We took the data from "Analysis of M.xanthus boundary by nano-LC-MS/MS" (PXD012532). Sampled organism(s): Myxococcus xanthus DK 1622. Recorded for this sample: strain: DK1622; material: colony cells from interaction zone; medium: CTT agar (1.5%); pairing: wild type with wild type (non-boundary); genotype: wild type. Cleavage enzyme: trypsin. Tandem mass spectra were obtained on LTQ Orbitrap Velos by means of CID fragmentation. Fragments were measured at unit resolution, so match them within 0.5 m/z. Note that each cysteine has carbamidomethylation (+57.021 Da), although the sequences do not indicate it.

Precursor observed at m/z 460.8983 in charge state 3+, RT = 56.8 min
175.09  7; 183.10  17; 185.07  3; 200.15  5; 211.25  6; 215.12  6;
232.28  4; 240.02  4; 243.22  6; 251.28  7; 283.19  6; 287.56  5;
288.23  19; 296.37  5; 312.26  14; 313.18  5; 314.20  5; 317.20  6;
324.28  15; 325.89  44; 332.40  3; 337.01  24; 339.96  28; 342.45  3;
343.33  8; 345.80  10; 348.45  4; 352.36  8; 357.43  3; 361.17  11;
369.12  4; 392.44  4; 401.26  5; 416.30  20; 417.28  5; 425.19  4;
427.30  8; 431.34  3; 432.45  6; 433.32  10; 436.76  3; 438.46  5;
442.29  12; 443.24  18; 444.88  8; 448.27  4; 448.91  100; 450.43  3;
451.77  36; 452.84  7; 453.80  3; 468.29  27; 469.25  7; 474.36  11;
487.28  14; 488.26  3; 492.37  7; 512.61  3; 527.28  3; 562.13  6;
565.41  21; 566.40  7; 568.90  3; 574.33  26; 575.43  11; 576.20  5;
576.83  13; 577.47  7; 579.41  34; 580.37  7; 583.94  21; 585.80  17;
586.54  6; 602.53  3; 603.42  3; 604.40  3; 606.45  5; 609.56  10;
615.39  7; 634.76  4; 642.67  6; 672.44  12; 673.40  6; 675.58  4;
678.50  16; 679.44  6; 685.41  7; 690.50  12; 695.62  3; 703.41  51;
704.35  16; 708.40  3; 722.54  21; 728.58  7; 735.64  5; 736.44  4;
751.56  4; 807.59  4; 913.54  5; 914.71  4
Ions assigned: 175.09 y1 | 312.26 y2 | 427.30 y3 | 574.33 y4 | 703.41 y5 | 352.36 y5++ | 913.54 y7 | 585.80 y9++ | 211.25 b2 | 468.29 b4 | 565.41 b5 | 678.50 b6 | 339.96 b6++ | 807.59 b7 | 576.83 y9-H2O++ | 469.25 b4 13C | 566.40 b5 13C | 575.43 y4 13C | 679.44 b6 13C | 704.35 y5 13C
Leading candidate: PIEQPIEFDHR
Chance of being right: 99%
Mods: none
Calculated monoisotopic mass: 1379.6834 Da
Matched intensity: 28%